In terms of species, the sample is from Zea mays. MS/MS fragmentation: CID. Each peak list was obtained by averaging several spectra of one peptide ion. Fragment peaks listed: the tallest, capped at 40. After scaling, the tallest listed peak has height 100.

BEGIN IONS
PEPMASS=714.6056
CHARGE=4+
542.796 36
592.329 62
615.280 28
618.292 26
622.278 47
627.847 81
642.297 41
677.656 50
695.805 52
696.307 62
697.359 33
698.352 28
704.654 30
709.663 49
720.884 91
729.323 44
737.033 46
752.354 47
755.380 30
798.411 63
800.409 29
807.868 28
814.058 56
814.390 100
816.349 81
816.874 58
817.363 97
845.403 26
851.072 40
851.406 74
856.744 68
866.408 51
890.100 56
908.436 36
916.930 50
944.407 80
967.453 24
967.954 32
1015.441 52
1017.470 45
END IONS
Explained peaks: 542.796 = y11^2, 592.329 = y12^2, 627.847 = y13^2, 720.884 = y14^2, 814.058 = y23^3, 814.390 = y23^3 isotope, 856.744 = y24^3
Candidates:
1. TSVQTMSNHSDQVWAVAFRPPGGAGVR (tentative)